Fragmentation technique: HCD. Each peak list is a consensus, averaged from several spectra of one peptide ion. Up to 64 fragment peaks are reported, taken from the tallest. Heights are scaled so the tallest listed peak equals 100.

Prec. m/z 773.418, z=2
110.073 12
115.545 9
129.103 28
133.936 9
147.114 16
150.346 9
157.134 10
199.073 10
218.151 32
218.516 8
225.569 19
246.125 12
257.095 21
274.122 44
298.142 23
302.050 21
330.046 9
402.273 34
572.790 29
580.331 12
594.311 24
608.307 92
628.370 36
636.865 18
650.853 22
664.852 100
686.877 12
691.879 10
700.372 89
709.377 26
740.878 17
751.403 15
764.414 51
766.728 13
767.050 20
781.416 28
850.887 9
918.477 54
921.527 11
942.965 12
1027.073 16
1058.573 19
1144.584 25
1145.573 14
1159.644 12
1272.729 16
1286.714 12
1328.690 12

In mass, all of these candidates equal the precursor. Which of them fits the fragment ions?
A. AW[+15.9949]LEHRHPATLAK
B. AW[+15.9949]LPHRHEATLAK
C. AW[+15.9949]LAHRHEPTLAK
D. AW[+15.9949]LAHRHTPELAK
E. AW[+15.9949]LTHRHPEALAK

AW[+15.9949]LTHRHPEALAK, listed as E. Count of matched b and y ions: 11 for A, 11 for B, 12 for C, 12 for D and 18 for E.

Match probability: 99%
Explained peaks:
110.073: imm H
129.103: y1-18
147.114: y1
218.151: y2
246.125: a2
274.122: b2
298.142: PEA internal
402.273: y4
572.790: b9^2+
580.331: y10^2+
608.307: b10^2+
628.370: y6
636.865: y11^2+
664.852: b11^2+
700.372: b12^2+
764.414: parent-18^2+
781.416: b6
918.477: b7
921.527: y8
1144.584: b9
1145.573: b9 isotope
1159.644: y10
1272.729: y11
1328.690: b11